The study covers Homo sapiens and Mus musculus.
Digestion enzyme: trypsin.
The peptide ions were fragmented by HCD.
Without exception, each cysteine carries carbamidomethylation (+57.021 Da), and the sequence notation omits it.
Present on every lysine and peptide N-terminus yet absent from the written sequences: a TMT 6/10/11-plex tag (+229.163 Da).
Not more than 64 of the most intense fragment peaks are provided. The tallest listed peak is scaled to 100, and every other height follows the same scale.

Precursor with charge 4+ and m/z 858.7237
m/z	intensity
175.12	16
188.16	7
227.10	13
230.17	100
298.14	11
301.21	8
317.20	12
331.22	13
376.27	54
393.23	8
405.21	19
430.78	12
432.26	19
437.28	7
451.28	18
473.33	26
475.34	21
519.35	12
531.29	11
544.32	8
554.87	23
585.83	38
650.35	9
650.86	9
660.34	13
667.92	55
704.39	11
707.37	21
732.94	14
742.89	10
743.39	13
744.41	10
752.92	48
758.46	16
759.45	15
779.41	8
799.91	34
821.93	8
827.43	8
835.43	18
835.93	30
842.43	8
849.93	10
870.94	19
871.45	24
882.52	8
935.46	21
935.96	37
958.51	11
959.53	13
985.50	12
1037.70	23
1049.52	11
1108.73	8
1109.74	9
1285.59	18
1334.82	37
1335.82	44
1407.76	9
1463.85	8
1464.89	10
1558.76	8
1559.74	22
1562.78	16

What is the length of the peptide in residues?
Residue count: 26.

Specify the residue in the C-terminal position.
Lysine (K)

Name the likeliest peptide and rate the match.
AENKPGDENANAAEVEPEAPLVVRPK
Chance of being right: 0.99

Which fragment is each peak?
m/z 230.17: tag ion
m/z 298.14: int(PEA)
m/z 301.21: b1
m/z 376.27: y1
m/z 451.28: b4^2+
m/z 473.33: y2
m/z 519.35: y7^2+
m/z 554.87: y8^2+
m/z 585.83: b7^2+
m/z 650.35: b8^2+
m/z 650.86: b8^2+ M+1
m/z 667.92: y10^2+
m/z 707.37: b9^2+
m/z 742.89: b10^2+
m/z 743.39: b10^2+ M+1
m/z 799.91: b11^2+
m/z 835.43: b12^2+
m/z 835.93: b12^2+ M+1
m/z 870.94: b13^2+
m/z 871.45: b13^2+ M+1
m/z 935.46: b14^2+
m/z 935.96: b14^2+ M+1
m/z 1037.70: y7
m/z 1049.52: b16^2+
m/z 1108.73: y8
m/z 1109.74: y8 M+1
m/z 1334.82: y10
m/z 1335.82: y10 M+1
m/z 1463.85: y11

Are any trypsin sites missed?
Zero.